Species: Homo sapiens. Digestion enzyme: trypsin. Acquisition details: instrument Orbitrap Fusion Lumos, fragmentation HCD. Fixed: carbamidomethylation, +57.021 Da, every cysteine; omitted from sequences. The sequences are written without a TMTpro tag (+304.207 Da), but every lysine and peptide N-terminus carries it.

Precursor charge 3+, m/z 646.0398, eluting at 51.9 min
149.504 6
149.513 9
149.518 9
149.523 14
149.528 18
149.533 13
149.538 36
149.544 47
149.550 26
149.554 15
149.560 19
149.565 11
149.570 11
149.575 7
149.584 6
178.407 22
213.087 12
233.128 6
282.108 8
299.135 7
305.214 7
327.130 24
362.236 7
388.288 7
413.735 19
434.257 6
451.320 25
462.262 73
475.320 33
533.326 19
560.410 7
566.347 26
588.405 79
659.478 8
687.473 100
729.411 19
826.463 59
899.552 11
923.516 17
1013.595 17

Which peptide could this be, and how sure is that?
GLIVPDNPPYDK (confidence 0.99)

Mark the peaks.
- internal-PD, 213.087
- intact tag, 305.214
- internal-PDN, 327.130
- b1, 362.236
- y4++, 413.735
- y1, 451.320
- y5++, 462.262
- b2, 475.320
- a3, 560.410
- y2, 566.347
- b3, 588.405
- a4, 659.478
- b4, 687.473
- y3, 729.411
- y4, 826.463
- b6, 899.552
- y5, 923.516
- b7, 1013.595